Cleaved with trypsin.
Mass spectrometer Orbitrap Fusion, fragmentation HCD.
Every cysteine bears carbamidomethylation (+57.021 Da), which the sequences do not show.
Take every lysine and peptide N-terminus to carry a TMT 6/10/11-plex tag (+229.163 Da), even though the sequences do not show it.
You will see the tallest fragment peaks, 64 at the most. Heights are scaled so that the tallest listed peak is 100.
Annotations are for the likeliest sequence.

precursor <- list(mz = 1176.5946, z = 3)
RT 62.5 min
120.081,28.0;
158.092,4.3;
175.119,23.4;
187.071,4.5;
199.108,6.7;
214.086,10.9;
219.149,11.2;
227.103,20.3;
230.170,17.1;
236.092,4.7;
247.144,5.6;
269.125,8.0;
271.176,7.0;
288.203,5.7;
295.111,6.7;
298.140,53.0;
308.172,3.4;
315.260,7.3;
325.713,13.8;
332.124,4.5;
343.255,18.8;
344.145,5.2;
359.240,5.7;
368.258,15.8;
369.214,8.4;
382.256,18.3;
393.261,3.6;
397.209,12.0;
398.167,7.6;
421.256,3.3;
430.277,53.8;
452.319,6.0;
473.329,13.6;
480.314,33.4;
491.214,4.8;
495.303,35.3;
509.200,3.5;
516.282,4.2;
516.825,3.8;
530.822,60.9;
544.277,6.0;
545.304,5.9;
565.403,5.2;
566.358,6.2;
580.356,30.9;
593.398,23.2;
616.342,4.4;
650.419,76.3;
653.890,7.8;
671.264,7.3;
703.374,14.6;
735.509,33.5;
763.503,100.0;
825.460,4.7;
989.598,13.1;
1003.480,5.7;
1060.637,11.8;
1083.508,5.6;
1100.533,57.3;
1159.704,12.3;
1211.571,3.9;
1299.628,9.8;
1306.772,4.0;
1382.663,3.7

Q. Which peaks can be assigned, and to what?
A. {"y1 +R": 175.119, "y2 +L": 288.203, "y3 +A": 359.240, "y4 +A": 430.277, "y5 +D": 545.304, "y6 +A": 616.342, "y7 +S": 703.374, "y10 +GNE": 1003.480, "y11 +P": 1100.533, "y13 +AQ": 1299.628, "b1 +L": 343.255, "b2 +H": 480.314, "b3 +L": 593.398, "b4 +G": 650.419, "b4^2": 325.713, "b5 +I": 763.503, "b5^2": 382.256, "b7 +PE": 989.598, "b7^2": 495.303, "b8 +A": 1060.637, "b8^2": 530.822, "b9 +V": 1159.704, "b9^2": 580.356, "b10 +F": 1306.772, "b10^2": 653.890, "b13^2 +VED": 825.460, "y1-NH3": 158.092, "y2-NH3": 271.176, "y11-NH3": 1083.508, "y12-NH3": 1211.571, "y14-CH4SO": 1382.663, "a1": 315.260, "a2": 452.319, "a3": 565.403, "a5": 735.509, "int. DA": 187.071, "int. PE-CO": 199.108, "int. VF-CO": 219.149, "int. PE": 227.103, "int. VF": 247.144, "int. PGN": 269.125, "int. FM[Oxidation]": 295.111, "int. PEA": 298.140, "int. HLG": 308.172, "int. VED": 344.145, "int. GIPE": 397.209, "int. PGNE": 398.167, "int. HLGI": 421.256, "int. FVED": 491.214, "int. PEAVF": 544.277, "F immonium": 120.081, "tag ion": 230.170}

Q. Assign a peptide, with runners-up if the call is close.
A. LHLGIPEAVFVEDVDAFM[Oxidation]AQPGNESADAALR
Confidence: secure, 99%

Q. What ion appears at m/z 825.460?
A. The signal at m/z 825.460 corresponds to b13^2, namely the first 13 residues (LHLGIPEAVFVED), charge 2+.

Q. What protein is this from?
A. Prefoldin subunit 3 (Vbp1, A6KU95), residues 18 to 48.

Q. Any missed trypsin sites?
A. No missed sites.

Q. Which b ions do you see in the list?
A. b1, b2, b3, b4, b5, b7, b8, b9, b10 and b13.